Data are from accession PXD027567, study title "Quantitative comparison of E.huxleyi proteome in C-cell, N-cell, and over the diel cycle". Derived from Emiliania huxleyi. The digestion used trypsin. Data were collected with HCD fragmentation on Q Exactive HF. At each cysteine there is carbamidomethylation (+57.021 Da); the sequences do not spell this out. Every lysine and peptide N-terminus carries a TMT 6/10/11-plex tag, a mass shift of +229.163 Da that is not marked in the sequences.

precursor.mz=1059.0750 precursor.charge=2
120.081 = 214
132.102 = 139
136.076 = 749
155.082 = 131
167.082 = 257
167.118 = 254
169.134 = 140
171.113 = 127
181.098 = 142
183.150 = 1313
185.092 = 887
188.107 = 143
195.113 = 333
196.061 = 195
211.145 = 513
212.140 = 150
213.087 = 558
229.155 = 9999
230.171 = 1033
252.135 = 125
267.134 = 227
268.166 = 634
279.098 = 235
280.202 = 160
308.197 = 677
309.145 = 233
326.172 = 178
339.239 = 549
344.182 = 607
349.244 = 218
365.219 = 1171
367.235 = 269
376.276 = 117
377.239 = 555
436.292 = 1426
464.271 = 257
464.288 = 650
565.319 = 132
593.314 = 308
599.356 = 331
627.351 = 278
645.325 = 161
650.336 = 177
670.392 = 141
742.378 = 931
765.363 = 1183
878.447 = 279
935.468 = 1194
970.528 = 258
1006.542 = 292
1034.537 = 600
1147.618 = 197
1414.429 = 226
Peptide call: FSEGDIGVLPPLGVYDPL (0.50); FSEGDLGVLPPLGVYDPL (0.50)
Fragment assignments (top candidate): Imm-F at 120.081 | y(1) at 132.102 | Imm-Y at 136.076 | internal-PP-28 at 167.118 | internal-IG at 171.113 | internal-DP-28 at 185.092 | internal-PP at 195.113 | y(2)-18 at 211.145 | internal-DP at 213.087 | y(2) at 229.155 | intact tag at 230.171 | internal-PLG at 268.166 | internal-YD at 279.098 | internal-LPP at 308.197 | y(3)-18 at 326.172 | y(3) at 344.182 | a(1) at 349.244 | internal-PPLG at 365.219 | internal-GVLP at 367.235 | b(1) at 377.239 | b(2) at 464.271 | internal-PPLGV at 464.288 | a(3) at 565.319 | b(3) at 593.314 | internal-PPLGVY at 627.351 | y(6)-18 at 645.325 | b(4) at 650.336 | b(5) at 765.363 | b(6) at 878.447 | b(7) at 935.468 | y(9) at 970.528 | a(8) at 1006.542 | b(8) at 1034.537 | b(9) at 1147.618